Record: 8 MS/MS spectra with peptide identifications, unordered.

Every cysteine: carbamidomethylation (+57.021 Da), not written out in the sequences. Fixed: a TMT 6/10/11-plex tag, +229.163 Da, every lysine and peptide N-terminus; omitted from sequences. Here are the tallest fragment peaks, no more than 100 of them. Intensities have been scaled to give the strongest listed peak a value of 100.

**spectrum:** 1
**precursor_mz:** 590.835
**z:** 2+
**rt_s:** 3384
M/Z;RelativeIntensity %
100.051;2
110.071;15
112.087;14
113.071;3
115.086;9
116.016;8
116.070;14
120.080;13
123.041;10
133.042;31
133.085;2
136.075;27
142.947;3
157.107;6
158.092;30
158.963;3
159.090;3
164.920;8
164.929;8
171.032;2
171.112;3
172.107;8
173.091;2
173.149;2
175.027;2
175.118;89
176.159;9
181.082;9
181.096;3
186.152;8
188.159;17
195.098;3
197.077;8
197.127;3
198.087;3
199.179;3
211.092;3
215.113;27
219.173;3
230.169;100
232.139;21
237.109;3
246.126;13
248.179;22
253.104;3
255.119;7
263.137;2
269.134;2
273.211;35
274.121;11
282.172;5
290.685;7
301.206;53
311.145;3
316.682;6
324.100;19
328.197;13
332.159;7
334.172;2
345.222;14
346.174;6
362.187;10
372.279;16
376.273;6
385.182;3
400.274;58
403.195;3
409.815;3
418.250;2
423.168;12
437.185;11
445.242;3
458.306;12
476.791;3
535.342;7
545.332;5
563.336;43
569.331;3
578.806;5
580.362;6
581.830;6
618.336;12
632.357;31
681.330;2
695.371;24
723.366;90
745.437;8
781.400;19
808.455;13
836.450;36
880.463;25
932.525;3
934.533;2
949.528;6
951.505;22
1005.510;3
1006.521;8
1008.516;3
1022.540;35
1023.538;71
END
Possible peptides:
- AVYCIIGR (0.99)
Modifications: only the fixed ones
Matched intensity: 64%
Assignments:
230.169,tag ion
723.366,b4
175.118,y1
400.274,b2
301.206,b1
563.336,b3
836.450,b5
273.211,a1
133.042,imm(C(cam))
158.092,y1-NH3
136.075,imm(Y)
215.113,y2-NH3
880.463,y7
695.371,a4
232.139,y2
781.400,y6
324.100,YC internal
372.279,a2
345.222,y3
112.087,imm(R-NH3)
246.126,CI-CO internal
328.197,y3-NH3
808.455,a5
618.336,y5
423.168,VYC internal
458.306,y4
437.185,YCI internal
274.121,CI internal
535.342,a3
581.830,p-H2O 2+
949.528,b6
157.107,y1-H2O
171.112,IG internal
263.137,VY internal

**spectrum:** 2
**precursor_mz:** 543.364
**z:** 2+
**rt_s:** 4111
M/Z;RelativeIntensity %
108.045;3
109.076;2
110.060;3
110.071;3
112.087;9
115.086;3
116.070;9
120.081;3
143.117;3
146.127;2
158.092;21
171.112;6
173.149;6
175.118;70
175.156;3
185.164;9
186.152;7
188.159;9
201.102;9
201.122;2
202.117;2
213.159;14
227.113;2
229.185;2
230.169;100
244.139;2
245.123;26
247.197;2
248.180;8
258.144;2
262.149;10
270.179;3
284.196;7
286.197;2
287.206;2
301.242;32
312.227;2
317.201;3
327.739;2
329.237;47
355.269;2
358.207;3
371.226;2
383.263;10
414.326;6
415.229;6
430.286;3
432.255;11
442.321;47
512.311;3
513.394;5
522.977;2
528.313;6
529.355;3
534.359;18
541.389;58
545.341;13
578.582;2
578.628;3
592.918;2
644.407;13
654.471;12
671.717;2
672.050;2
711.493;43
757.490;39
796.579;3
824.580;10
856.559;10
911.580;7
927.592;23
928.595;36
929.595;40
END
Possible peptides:
- VLVIGLSR (0.99)
Modifications: only the fixed ones
Matched intensity: 75%
Assignments:
230.169,tag ion
175.118,y1
541.389,b3
442.321,b2
329.237,b1
711.493,b5
757.490,y7
301.242,a1
245.123,y2-NH3
158.092,y1-NH3
534.359,p-H2O 2+
213.159,LV internal
644.407,y6
545.341,y5
654.471,b4
432.255,y4
824.580,b6
383.263,LVIG internal
262.149,y2
185.164,LV-CO internal
112.087,imm(R-NH3)
284.196,IGL internal
171.112,IG internal
415.229,y4-NH3
414.326,a2
528.313,y5-NH3
513.394,a3
796.579,a6
358.207,y3-NH3
143.117,IG-CO internal
270.179,VIG internal
201.122,LS internal
244.139,y2-H2O
371.226,IGLS internal
258.144,GLS internal

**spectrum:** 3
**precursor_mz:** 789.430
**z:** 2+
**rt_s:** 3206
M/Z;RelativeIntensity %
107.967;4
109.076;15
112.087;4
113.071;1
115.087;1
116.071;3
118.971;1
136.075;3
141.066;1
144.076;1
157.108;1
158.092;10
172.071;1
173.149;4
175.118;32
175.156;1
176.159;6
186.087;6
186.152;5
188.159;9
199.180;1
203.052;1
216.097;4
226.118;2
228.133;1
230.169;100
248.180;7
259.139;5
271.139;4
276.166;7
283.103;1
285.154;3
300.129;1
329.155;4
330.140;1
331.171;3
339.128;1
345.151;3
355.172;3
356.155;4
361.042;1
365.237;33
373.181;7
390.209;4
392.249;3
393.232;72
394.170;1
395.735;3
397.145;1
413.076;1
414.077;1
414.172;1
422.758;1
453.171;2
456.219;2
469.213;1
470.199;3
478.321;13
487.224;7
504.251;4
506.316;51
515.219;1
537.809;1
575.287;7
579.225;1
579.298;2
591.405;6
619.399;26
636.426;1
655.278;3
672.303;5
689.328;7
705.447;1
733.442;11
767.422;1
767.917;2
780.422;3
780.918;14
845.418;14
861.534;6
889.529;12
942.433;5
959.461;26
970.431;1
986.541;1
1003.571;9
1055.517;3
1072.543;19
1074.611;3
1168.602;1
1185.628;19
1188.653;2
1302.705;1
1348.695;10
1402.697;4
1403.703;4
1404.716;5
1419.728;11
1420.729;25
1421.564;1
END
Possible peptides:
- YLINGVNANNTR (0.99)
Modifications: only the fixed ones
Matched intensity: 76%
Assignments:
230.169,tag ion
393.232,b1
506.316,b2
365.237,a1
175.118,y1
959.461,y9
619.399,b3
1072.543,y10
1185.628,y11
780.918,p-NH3 2+
845.418,y8
478.321,a2
889.529,b6
733.442,b4
158.092,y1-NH3
1003.571,b7
487.224,y4-NH3
276.166,y2
373.181,y3-NH3
689.328,y6
575.287,y5
186.087,NA internal
861.534,a6
591.405,a3
259.139,y2-NH3
942.433,y9-NH3
672.303,y6-NH3
216.097,NT internal
271.139,NGV internal
390.209,y3
112.087,imm(R-NH3)
504.251,y4
136.075,imm(Y)
1055.517,y10-NH3
285.154,ING internal
780.422,p-H2O 2+
1074.611,b8
1188.653,b9
1168.602,y11-NH3
300.129,NAN internal
144.076,NG-CO internal
157.108,y1-H2O
330.140,NNT internal
705.447,a4
172.071,NG internal
1302.705,b10
228.133,IN internal
414.172,NANN internal
986.541,b7-NH3

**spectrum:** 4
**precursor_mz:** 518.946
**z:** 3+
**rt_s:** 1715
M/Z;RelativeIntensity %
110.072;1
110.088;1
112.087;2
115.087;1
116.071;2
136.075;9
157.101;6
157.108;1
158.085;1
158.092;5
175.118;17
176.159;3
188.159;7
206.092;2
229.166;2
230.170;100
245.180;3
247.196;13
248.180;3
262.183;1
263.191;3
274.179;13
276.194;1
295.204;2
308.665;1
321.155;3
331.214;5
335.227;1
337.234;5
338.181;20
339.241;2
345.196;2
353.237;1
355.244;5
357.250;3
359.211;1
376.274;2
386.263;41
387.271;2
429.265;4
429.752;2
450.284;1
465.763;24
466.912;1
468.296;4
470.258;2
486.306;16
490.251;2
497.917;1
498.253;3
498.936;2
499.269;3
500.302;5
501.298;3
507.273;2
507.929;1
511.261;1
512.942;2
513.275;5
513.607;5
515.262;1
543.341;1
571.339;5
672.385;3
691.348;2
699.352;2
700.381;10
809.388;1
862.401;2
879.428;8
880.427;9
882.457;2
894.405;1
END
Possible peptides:
- DRDYDKER (0.90)
Modifications: only the fixed ones
Matched intensity: 37%
Assignments:
230.170,tag ion
175.118,y1
136.075,imm(Y)
158.092,y1-NH3
513.607,p-NH3 3+ isotope
331.214,y3 2+
513.275,p-NH3 3+
501.298,b2
345.196,b1
470.258,y5 2+
512.942,p-H2O 3+
112.087,imm(R-NH3)
157.108,y1-H2O
308.665,b3 2+
894.405,b5

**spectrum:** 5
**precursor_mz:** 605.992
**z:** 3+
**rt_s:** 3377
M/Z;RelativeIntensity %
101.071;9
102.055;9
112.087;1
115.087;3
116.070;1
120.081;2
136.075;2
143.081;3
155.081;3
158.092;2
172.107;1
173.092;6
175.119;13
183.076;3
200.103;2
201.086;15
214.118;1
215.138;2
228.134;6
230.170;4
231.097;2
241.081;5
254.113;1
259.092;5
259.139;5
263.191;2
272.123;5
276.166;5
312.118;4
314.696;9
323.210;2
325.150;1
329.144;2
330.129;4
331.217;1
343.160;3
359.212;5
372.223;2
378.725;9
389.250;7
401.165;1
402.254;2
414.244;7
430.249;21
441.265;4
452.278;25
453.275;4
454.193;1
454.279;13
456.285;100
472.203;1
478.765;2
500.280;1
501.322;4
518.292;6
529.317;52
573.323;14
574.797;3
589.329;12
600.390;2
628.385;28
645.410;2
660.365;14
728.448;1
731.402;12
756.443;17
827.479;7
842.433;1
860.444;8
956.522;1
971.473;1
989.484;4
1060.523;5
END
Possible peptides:
- EAVVQAEEAAAEITR (0.99)
Modifications: only the fixed ones
Matched intensity: 62%
Assignments:
529.317,b3
628.385,b4
430.249,b2
756.443,b5
201.086,AE internal
660.365,y6
175.119,y1
589.329,y5
731.402,y7
101.071,imm(Q)
102.055,imm(E)
860.444,y8
389.250,y3
827.479,b6
518.292,y4
228.134,VQ internal
173.092,AE-CO internal
259.092,EE internal
276.166,y2
1060.523,y10
241.081,EE-H2O internal
259.139,y2-NH3
272.123,EAA internal
359.212,b1
989.484,y9
501.322,a3
312.118,AEE-H2O internal
230.170,tag ion
330.129,AEE internal
143.081,AA internal
115.087,AA-CO internal
183.076,AE-H2O internal
343.160,EAAA internal
200.103,QA internal
215.138,IT internal
158.092,y1-NH3
329.144,QAE internal
402.254,a2
600.390,a4
372.223,y3-NH3
231.097,EE-CO internal
956.522,b7
214.118,AAA internal
500.280,y4-H2O
971.473,y9-H2O
172.107,QA-CO internal
842.433,y8-H2O
401.165,AEEA internal
331.217,a1
254.113,EAA-H2O internal
728.448,a5
112.087,imm(R-NH3)

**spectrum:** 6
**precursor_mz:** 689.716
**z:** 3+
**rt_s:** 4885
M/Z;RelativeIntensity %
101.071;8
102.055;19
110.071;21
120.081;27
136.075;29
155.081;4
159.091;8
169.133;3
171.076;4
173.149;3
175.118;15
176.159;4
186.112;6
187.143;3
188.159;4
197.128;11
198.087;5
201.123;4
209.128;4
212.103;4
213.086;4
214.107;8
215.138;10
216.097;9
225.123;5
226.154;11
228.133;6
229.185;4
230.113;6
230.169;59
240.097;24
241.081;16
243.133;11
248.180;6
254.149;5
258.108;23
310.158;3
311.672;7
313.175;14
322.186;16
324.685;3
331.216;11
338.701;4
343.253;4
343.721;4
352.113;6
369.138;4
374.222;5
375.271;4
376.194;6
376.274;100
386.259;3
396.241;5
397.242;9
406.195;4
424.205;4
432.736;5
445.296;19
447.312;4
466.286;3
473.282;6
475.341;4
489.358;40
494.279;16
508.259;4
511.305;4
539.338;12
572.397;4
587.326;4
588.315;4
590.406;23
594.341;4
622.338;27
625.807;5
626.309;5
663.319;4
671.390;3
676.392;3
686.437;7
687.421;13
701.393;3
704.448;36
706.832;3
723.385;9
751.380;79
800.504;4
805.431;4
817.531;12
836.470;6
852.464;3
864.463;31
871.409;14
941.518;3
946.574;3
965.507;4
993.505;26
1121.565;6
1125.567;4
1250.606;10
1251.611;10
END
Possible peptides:
- TYQELEQEINTLK (0.99)
Modifications: only the fixed ones
Matched intensity: 65%
Assignments:
376.274,y1
751.380,b4
230.169,tag ion
489.358,y2
704.448,y4
864.463,b5
136.075,imm(Y)
622.338,b3
993.505,b6
240.097,QE-H2O internal
590.406,y3
258.108,QE internal
102.055,imm(E)
494.279,b2
687.421,y4-NH3
817.531,y5
243.133,EL internal
197.128,TL-H2O internal
331.216,b1
1251.611,b8 isotope
215.138,TL internal
1250.606,b8
216.097,NT internal
723.385,a4
101.071,imm(Q)
686.437,y4-H2O
230.113,QE-CO internal
1121.565,b7
228.133,IN internal
836.470,a5
198.087,NT-H2O internal
225.123,EL-H2O internal
343.721,y4-H2O 2+
594.341,a3
572.397,y3-H2O
965.507,a6
800.504,y5-NH3
946.574,y6
187.143,TL-CO internal
466.286,a2

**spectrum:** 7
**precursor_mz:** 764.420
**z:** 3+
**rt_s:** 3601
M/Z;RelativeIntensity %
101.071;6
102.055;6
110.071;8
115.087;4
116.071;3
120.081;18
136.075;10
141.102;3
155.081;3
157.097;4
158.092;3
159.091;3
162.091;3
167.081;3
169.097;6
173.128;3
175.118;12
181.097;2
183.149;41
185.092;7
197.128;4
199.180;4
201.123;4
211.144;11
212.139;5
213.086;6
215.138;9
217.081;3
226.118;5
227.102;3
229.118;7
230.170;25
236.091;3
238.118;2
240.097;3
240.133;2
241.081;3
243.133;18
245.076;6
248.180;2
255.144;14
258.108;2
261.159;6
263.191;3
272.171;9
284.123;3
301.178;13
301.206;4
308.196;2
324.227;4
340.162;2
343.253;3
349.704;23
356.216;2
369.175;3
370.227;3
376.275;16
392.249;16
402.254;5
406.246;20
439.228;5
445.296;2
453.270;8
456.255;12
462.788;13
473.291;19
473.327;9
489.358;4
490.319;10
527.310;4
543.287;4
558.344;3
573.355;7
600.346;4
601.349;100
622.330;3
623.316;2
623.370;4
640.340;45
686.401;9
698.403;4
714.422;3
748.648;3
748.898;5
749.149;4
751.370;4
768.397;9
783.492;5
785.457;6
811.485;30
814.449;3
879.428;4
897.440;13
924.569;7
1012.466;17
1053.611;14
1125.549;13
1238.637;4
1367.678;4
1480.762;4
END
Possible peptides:
- ATAQPIIEILDEQPSPSPR (0.99)
Modifications: only the fixed ones
Matched intensity: 66%
Assignments:
601.349,b4
640.340,y6
183.149,PI-CO internal
811.485,b6
230.170,tag ion
473.291,b3
243.133,IE internal
1012.466,y9
255.144,y2-NH3
1053.611,b8
1125.549,y10
897.440,y8
175.118,y1
456.255,y4
211.144,PI internal
215.138,IE-CO internal
768.397,y7
272.171,y2
453.270,PIIE internal
573.355,a4
924.569,b7
229.118,LD internal
185.092,PS internal
245.076,DE internal
101.071,imm(Q)
102.055,imm(E)
439.228,y4-NH3
226.118,QP internal
402.254,b2
783.492,a6
324.227,PII internal
301.206,b1
201.123,LD-CO internal
157.097,PS-CO internal
543.287,y5
1238.637,y11
698.403,b5
1480.762,y13
879.428,y8-H2O
1367.678,y12
751.370,y7-NH3
217.081,DE-CO internal
158.092,y1-NH3
240.097,EQ-H2O internal
167.081,PS-H2O internal
622.330,y6-H2O
369.175,PSPS internal
258.108,EQ internal
623.316,y6-NH3
445.296,a3
356.216,IIE internal

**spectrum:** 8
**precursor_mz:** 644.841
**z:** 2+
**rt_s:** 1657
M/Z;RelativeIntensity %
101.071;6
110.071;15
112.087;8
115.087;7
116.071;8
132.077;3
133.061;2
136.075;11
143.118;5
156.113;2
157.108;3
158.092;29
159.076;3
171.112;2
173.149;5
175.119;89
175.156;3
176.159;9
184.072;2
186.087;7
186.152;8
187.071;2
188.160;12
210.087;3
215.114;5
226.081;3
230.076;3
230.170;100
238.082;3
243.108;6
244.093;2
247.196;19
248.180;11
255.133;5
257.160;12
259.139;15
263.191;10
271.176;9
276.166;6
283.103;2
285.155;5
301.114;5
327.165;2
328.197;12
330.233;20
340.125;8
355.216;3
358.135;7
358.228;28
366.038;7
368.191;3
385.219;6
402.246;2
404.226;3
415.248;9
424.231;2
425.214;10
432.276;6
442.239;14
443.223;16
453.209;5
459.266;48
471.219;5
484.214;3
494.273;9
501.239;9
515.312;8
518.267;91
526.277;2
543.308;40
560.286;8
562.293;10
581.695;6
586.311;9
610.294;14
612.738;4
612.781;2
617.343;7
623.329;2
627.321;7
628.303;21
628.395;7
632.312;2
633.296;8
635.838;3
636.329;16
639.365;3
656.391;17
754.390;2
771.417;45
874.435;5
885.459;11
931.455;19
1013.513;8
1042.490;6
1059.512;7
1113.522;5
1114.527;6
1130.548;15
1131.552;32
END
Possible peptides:
- QGQIDNQTR (0.99)
Modifications: only the fixed ones
Matched intensity: 56%
Assignments:
230.170,tag ion
518.267,y4
175.119,y1
771.417,b5
543.308,b3
158.092,y1-NH3
358.228,b1
330.233,a1
931.455,y8
656.391,b4
636.329,p-NH3 2+
259.139,y2-NH3
885.459,b6
415.248,b2
501.239,y4-NH3
1013.513,b7
112.087,imm(R-NH3)
633.296,y5
515.312,a3
186.087,GQ internal
358.135,DNQ internal
628.395,a4
276.166,y2
243.108,NQ internal
101.071,imm(Q)
874.435,y7
471.219,QIDN internal
215.114,NQ-CO internal
157.108,y1-H2O
639.365,b4-NH3
404.226,y3
230.076,DN internal
635.838,p-H2O 2+
526.277,b3-NH3
754.390,b5-NH3

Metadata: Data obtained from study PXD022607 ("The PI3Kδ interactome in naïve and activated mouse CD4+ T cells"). Sampled organism(s): Mus musculus. Streptavidin pull-down of p110δ-AviTag or control from lysates; in-gel trypsin digestion; TMT10plex labelling; high-pH reversed-phase fractionation; nLC-MS/MS on Q Exactive Plus with HCD. Conditions of this sample: material: CD4+ T cell blasts; extract: streptavidin affinity purification; mixed: p110δ-AviTag vs control pull-down, unstimulated vs TCR-stimulated. Proteins were subjected to digestion with trypsin. Fragmentation was carried out by HCD, with Q Exactive Plus as the instrument.